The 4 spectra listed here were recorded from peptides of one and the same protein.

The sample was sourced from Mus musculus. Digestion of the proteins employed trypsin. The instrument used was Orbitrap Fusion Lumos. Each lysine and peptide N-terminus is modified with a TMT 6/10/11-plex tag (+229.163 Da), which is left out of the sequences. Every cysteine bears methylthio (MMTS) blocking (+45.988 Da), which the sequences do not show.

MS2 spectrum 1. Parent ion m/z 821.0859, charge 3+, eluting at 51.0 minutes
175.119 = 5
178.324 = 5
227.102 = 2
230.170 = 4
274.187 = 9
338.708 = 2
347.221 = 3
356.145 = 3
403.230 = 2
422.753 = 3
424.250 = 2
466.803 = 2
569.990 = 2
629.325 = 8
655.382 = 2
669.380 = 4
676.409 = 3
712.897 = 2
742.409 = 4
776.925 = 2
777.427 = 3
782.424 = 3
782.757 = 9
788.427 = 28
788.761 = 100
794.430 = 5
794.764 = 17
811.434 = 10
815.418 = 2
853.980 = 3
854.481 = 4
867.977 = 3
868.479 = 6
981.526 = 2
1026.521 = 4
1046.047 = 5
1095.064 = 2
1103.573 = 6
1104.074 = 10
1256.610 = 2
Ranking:
1) GHLRPAVFTESQS[+79.9663]LPEEVR [very strong]
Fragment annotation:
175.12  y1
230.17  cleaved tag
274.19  y2
338.71  b4-NH3(2+)
347.22  b4(2+)
356.15  internal-PEE
403.23  y3
422.75  b6-NH3(2+)
424.25  b2
629.33  y5
669.38  b10(2+)
676.41  b4-NH3
712.90  b11(2+)
742.41  y6
776.93  b12(2+)
777.43  b12(2+) M+1
788.43  precursor-H3PO4(3+)
811.43  y7-H3PO4
815.42  precursor-NH3(3+)
867.98  b14-H3PO4(2+)
868.48  b14-H3PO4(2+) M+1
1026.52  y9-H3PO4
1256.61  y11-H3PO4

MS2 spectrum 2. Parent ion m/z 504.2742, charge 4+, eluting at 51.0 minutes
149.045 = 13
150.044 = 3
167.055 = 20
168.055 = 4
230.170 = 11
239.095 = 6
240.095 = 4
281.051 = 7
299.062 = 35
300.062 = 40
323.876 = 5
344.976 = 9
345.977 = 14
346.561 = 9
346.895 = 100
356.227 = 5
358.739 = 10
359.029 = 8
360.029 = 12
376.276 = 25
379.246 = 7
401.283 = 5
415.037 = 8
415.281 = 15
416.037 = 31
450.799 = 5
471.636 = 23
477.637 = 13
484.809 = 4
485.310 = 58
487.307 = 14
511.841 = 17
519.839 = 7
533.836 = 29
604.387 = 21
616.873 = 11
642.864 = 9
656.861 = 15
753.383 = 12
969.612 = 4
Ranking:
1) KEIAS[+79.9663]PPCVEK [very strong]
Fragment annotation:
230.17  cleaved tag
358.74  b2(2+)
376.28  y1
415.28  b3(2+)
450.80  b4(2+)
485.31  b5-H3PO4(2+)
487.31  y2-H2O
533.84  b6-H3PO4(2+)
604.39  y3
656.86  b8-H3PO4(2+)
753.38  y4
969.61  b5-H3PO4

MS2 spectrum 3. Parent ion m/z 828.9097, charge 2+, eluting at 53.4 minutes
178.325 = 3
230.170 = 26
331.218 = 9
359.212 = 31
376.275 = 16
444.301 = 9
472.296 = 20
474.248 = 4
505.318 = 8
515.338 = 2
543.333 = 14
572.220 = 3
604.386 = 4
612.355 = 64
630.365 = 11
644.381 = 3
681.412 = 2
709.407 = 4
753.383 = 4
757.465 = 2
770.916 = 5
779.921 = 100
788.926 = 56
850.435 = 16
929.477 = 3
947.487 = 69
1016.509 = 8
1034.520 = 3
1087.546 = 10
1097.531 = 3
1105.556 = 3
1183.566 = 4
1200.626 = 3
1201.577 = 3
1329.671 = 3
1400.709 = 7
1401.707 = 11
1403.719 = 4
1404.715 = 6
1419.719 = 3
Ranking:
1) EIAS[+79.9663]PPCVEK [very strong]
Fragment annotation:
230.17  cleaved tag
331.22  a1
359.21  b1
376.28  y1
444.30  a2
472.30  b2
474.25  y6(2+)
505.32  y2
515.34  a3
543.33  b3
572.22  internal-PPCVE
604.39  y3
612.36  b4-H3PO4
709.41  b5-H3PO4
753.38  y4
779.92  precursor-H3PO4(2+)
850.44  y5
929.48  y6-H2O
947.49  y6
1016.51  y7-H3PO4
1087.55  y8-H3PO4
1183.57  b9-H3PO4
1200.63  y9-H3PO4

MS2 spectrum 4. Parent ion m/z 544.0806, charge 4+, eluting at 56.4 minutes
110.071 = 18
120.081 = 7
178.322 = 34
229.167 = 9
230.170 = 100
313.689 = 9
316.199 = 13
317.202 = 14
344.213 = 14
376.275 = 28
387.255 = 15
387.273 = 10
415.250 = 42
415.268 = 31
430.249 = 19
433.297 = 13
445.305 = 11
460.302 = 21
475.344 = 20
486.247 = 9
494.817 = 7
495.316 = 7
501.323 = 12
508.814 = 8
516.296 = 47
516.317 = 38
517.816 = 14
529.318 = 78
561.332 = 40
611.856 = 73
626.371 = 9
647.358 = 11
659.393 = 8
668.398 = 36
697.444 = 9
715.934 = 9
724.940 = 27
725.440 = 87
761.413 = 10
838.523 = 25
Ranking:
1) AEVPVLLTSDKEGK [very strong]
Fragment annotation:
230.17  cleaved tag
376.28  y1
430.25  b2
433.30  y2
460.30  y4(2+)
501.32  a3
508.81  y5-H2O(2+)
517.82  y5(2+)
529.32  b3
561.33  y6(2+)
611.86  y7(2+)
626.37  b4
659.39  y8-H2O(2+)
668.40  y8(2+)
697.44  a5
715.93  y9-H2O(2+)
724.94  y9(2+)
725.44  b5
838.52  b6

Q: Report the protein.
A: Microtubule-associated protein (Map4, A0A0G2JFH2).

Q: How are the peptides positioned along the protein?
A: AEVPVLLTSDKEGK (413-426), KEIASPPCVEK (566-576), EIASPPCVEK (567-576), GHLRPAVFTESQSLPEEVR (890-908).

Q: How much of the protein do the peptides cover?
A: The coverage comes to 44 of 1441 residues, or 3%.